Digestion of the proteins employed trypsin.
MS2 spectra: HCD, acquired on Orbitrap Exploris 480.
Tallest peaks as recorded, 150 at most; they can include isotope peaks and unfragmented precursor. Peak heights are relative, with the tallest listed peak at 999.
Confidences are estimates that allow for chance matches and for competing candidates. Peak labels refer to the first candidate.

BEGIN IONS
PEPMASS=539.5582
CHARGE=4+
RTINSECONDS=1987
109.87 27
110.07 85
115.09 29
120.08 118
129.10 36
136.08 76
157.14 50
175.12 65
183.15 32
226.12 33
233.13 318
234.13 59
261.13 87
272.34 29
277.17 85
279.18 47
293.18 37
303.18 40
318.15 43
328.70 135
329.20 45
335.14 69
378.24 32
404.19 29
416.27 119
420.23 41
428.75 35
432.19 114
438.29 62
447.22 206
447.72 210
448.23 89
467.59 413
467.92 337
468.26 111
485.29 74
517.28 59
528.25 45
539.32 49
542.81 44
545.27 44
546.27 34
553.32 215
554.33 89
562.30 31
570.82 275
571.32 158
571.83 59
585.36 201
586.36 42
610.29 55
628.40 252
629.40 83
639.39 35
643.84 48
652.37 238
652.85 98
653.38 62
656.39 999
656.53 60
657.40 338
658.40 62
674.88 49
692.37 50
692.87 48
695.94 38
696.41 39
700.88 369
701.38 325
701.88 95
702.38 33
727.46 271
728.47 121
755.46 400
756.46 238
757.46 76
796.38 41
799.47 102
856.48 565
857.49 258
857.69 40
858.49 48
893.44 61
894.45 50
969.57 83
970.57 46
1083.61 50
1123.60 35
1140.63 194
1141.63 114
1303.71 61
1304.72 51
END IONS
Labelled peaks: 175.12 [y1 +R], 303.18 [y2 +Q], 416.27 [y3 +L], 553.32 [y4 +H], 277.17 [y4^2], 799.47 [y6 +FV], 856.48 [y7 +G], 428.75 [y7^2], 969.57 [y8 +I], 485.29 [y8^2], 1083.61 [y9 +N], 1140.63 [y10 +G], 570.82 [y10^2], 1303.71 [y11 +Y], 700.88 [y12^2 +P], 467.59 [y12^3], 438.29 [b4], 585.36 [b5 +F], 293.18 [b5^2], 656.39 [b6 +A], 328.70 [b6^2], 755.46 [b7 +V], 378.24 [b7^2], 420.23 [y7-17^2], 1123.60 [y10-17], 562.30 [y10-17^2], 643.84 [y11-17^2], 692.37 [y12-17^2], 628.40 [a6], 727.46 [a7], 233.13 [internal-PY-28], 261.13 [internal-PY], 318.15 [internal-PYG], 335.14 [internal-YGN], 432.19 [internal-PYGN], 448.23 [internal-YGNI], 545.27 [internal-PYGNI], 110.07 [H immonium], 120.08 [F immonium], 136.08 [Y immonium], 234.13 [internal-PY-28 iso1], 329.20 [b6^2 iso1], 467.92 [y12^3 iso1], 468.26 [y12^3 iso2], 554.33 [y4 iso1], 571.32 [y10^2 iso1], 571.83 [y10^2 iso2], 586.36 [b5 iso1], 629.40 [a6 iso1], 657.40 [b6 iso1], 658.40 [b6 iso2], 692.87 [y12-17^2 iso1], 701.38 [y12^2 iso1], 701.88 [y12^2 iso2], 702.38 [y12^2 iso3], 728.47 [a7 iso1], 756.46 [b7 iso1], 757.46 [b7 iso2], 857.49 [y7 iso1], 858.49 [y7 iso2], 970.57 [y8 iso1], 1141.63 [y10 iso1]
Sequences that fit:
#1 ARPLFAVPYGNIGFVHLQR: very strong
Modifications: none
Chemical formula: C102H155N29O23
Calculated mass: 2154.1851 Da
Precursor error: +8.6 ppm
Backbone bonds with an ion: 14 of 18
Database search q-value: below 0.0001
Source protein: Uncharacterized protein (C3Y92_02875, A0A4P6HMB9)
Location: 89-107